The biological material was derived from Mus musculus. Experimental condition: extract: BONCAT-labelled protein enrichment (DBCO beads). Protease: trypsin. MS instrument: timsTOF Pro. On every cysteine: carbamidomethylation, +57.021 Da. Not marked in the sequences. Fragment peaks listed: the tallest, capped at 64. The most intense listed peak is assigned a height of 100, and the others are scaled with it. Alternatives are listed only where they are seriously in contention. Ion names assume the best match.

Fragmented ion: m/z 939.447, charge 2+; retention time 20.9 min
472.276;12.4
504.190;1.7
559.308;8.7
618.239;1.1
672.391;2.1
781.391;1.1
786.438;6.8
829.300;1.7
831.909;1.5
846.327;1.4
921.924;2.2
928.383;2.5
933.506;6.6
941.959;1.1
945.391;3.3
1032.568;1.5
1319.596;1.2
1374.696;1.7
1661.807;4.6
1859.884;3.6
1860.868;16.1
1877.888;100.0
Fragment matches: y4 = 472.276 | b5 = 504.190 | y5 = 559.308 | b6 = 618.239 | y6 = 672.391 | y7 = 786.438 | b8-NH3 = 829.300 | b8 = 846.327 | y8 = 933.506 | b9 = 945.391 | y9 = 1032.568 | b12 = 1319.596 | y12 = 1374.696 | y15 = 1661.807 | prec = 1877.888
ID: TDTGENNNVFNLSPVEK, probability 99%
Molecular formula: C79H124N22O31
Monoisotopic mass: 1876.8803 Da
Intensity explained: 85%
Backbone bonds with an ion: 9 of 16
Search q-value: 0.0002
Taxon: Mus musculus
Observed mass: 1876.879 Da
Residues the ladder does not order: T1-D2, T3-E5, P14-K17